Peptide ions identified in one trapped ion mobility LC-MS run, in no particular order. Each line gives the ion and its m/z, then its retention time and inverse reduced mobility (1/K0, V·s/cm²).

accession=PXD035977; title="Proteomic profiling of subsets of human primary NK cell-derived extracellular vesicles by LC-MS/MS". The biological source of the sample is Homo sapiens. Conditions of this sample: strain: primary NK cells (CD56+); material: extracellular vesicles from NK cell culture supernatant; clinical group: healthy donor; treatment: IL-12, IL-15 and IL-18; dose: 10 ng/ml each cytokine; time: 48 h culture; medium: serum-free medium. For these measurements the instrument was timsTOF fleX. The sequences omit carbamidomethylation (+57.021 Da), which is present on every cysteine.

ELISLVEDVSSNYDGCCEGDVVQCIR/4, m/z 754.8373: 48.1 min, 1/K0 0.979
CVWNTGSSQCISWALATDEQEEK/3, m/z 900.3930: 38.3 min, 1/K0 0.955
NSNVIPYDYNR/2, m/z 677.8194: 20.0 min, 1/K0 0.934
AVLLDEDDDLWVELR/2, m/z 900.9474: 50.7 min, 1/K0 1.135
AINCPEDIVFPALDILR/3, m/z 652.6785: 57.8 min, 1/K0 0.937
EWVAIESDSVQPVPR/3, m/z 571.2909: 30.8 min, 1/K0 0.901
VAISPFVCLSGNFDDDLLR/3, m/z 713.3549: 55.1 min, 1/K0 0.905
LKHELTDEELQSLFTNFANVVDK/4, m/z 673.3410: 52.5 min, 1/K0 0.934
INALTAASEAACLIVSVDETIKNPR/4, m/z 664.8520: 58.8 min, 1/K0 0.918
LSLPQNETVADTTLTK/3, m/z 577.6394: 27.7 min, 1/K0 0.869
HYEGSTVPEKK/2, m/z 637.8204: 33.4 min, 1/K0 0.963
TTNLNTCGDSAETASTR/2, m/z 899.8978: 10.2 min, 1/K0 1.093
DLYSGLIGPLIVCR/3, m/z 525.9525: 53.9 min, 1/K0 0.880
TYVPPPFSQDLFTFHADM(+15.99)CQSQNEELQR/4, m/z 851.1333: 43.7 min, 1/K0 1.021
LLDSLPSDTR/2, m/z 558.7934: 21.2 min, 1/K0 0.903
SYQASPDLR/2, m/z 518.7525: 11.2 min, 1/K0 0.859
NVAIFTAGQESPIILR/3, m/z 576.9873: 41.2 min, 1/K0 0.868
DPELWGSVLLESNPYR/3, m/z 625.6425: 51.1 min, 1/K0 0.900
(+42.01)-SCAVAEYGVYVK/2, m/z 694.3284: 22.6 min, 1/K0 0.983
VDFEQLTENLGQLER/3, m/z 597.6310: 46.6 min, 1/K0 0.867
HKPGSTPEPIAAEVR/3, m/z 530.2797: 10.2 min, 1/K0 0.877
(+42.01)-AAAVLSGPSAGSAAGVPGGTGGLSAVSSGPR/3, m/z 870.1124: 41.0 min, 1/K0 1.090
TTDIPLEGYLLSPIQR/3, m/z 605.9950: 49.4 min, 1/K0 0.908
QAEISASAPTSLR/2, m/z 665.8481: 18.1 min, 1/K0 0.936
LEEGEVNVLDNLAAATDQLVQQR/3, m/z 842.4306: 56.0 min, 1/K0 1.075
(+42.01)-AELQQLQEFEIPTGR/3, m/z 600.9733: 51.8 min, 1/K0 0.873
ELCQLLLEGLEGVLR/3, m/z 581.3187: 61.3 min, 1/K0 0.887
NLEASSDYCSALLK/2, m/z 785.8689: 26.5 min, 1/K0 1.043
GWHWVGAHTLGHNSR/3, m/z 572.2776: 12.1 min, 1/K0 0.869
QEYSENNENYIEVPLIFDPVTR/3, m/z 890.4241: 53.9 min, 1/K0 1.095
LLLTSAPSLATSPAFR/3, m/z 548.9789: 39.5 min, 1/K0 0.894
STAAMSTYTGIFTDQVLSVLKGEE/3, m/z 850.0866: 59.5 min, 1/K0 0.975
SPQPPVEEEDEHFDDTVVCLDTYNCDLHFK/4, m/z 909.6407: 38.6 min, 1/K0 1.067
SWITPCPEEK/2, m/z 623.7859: 20.3 min, 1/K0 0.895
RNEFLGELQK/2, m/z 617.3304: 17.5 min, 1/K0 0.930
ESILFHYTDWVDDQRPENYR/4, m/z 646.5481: 35.7 min, 1/K0 0.877
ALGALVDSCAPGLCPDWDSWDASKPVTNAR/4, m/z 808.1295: 43.0 min, 1/K0 1.041
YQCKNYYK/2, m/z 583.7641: 7.2 min, 1/K0 0.890
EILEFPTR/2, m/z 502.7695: 27.3 min, 1/K0 0.855
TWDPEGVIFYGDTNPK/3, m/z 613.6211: 40.4 min, 1/K0 0.920
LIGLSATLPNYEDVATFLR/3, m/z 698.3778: 56.8 min, 1/K0 0.973
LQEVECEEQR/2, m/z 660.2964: 9.5 min, 1/K0 0.927
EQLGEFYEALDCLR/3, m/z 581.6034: 45.9 min, 1/K0 0.872
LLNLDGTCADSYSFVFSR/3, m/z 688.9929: 46.5 min, 1/K0 0.961
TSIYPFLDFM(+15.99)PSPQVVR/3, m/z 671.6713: 50.0 min, 1/K0 0.866
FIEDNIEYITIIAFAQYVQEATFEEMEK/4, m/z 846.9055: 65.5 min, 1/K0 1.038
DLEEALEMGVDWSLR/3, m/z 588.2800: 57.2 min, 1/K0 0.895
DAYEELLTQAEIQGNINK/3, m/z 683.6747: 40.7 min, 1/K0 0.941
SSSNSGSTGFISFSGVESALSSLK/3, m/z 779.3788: 54.5 min, 1/K0 1.030
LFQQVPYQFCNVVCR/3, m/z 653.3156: 37.7 min, 1/K0 0.894
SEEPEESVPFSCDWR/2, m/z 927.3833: 31.4 min, 1/K0 1.099
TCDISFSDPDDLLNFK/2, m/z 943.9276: 47.0 min, 1/K0 1.150
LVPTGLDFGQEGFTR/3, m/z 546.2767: 37.0 min, 1/K0 0.858
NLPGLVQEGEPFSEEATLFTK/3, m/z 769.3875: 49.3 min, 1/K0 1.029
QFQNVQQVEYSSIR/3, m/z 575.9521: 23.4 min, 1/K0 0.863
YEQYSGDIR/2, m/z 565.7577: 11.5 min, 1/K0 0.884
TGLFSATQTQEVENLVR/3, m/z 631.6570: 39.6 min, 1/K0 0.891
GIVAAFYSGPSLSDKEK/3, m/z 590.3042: 27.7 min, 1/K0 0.883
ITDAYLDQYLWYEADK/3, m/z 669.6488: 45.1 min, 1/K0 0.893
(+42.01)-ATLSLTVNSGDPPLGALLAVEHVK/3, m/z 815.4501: 57.2 min, 1/K0 1.121
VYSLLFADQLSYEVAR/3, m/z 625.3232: 48.3 min, 1/K0 0.902
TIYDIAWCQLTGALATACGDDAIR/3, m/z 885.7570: 58.7 min, 1/K0 1.129
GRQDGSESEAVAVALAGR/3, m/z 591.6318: 21.1 min, 1/K0 0.894
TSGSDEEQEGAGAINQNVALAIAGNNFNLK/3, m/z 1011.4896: 43.8 min, 1/K0 1.057
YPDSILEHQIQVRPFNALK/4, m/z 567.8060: 33.4 min, 1/K0 0.885
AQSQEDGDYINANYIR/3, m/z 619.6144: 23.7 min, 1/K0 0.884
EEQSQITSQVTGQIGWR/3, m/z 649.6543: 30.1 min, 1/K0 0.892
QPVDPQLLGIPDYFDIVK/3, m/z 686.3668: 56.5 min, 1/K0 0.984